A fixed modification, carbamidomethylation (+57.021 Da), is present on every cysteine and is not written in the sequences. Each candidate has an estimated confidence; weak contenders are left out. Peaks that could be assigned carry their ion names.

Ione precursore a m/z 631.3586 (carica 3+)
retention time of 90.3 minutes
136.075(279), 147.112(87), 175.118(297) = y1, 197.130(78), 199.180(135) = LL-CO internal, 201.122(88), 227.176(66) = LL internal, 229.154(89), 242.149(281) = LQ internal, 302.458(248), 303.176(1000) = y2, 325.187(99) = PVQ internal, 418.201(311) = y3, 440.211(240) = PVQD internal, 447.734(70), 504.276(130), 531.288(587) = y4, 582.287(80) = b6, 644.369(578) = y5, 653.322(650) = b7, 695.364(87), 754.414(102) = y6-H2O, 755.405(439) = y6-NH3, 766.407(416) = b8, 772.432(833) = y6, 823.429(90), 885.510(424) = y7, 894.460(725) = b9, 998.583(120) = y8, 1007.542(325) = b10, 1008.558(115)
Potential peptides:
1. APVQDAALQLLQLLDQR, confident, 99%
Elemental formula: C83H142N24O26; Mass error: +0.7 ppm; Intensity explained: 85%; Bonds covered: 11 of 16; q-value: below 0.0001

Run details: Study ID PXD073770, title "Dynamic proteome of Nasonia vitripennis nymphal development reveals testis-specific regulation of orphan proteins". The sample material stems from Nasonia vitripennis. Protease: trypsin. Run on Q Exactive HF.